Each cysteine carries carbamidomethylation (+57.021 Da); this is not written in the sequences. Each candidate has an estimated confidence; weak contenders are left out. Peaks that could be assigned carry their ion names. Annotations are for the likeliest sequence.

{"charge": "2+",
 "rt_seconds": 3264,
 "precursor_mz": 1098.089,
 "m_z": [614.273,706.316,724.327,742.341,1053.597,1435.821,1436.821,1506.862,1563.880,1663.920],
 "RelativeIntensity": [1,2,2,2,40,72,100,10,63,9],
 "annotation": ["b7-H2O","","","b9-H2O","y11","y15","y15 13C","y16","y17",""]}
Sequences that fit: {"GSGTTEVGAPATIPGVLAVAGVDR": "60%"}
Measured neutral mass: 2194.163 Da

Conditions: The origin of the sample is Clavibacter nebraskensis NCPPB 2581. Recorded for this sample: material: bacterial secretome; strain: DOAB232 (weakly aggressive); medium: tomato xylem sap (non-host). Proteins were proteolysed with trypsin. Instrument | Q Exactive.